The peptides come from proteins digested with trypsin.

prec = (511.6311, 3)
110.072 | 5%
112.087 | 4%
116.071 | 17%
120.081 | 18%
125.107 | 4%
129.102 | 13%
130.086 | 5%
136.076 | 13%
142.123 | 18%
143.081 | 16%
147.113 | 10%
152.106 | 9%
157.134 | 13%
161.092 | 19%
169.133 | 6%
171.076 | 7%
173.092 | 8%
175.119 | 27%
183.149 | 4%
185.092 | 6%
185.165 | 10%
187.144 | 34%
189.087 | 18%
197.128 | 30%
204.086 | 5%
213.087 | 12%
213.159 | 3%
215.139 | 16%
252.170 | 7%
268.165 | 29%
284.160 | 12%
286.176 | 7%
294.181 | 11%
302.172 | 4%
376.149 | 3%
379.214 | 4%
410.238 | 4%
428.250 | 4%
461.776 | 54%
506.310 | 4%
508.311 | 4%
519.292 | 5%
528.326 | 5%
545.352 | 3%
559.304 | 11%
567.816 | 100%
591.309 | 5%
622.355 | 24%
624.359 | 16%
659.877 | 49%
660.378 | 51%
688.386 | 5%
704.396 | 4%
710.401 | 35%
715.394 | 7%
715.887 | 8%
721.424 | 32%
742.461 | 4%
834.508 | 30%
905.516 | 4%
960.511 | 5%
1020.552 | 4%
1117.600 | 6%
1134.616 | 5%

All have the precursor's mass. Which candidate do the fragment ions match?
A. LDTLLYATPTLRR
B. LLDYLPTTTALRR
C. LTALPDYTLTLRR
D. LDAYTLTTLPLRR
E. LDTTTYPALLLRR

C
How many b and y ions does each candidate match? 3 for A, 3 for B, 11 for C, 2 for D and 2 for E.

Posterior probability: 99%
Peak annotations: {"y1": 175.119, "y4": 545.352, "y7^2+": 461.776, "y8^2+": 519.292, "y9": 1134.616, "y9^2+": 567.816, "y10^2+": 624.359, "y11^2+": 659.877, "y12^2+": 710.401, "b2": 215.139, "b3": 286.176, "y4-NH3": 528.326, "y6-NH3": 742.461, "y7-NH3": 905.516, "y8-NH3": 1020.552, "y9-NH3": 1117.600, "y9-NH3^2+": 559.304, "b2-H2O": 197.128, "b3-H2O": 268.165, "a2": 187.144, "internal TA": 173.092, "internal PD-CO": 185.092, "internal PD": 213.087, "internal PDY": 376.149, "imm R-NH3": 112.087, "imm Y": 136.076, "y11^2+ isotope": 660.378}
Another precursor seems to contribute: STLVNTLFK/2 at m/z 511.80, with y1 147.113, b2 189.087, y2 294.181, b3 302.172, y4 508.311, y5 622.355, y6 721.424, y7 834.508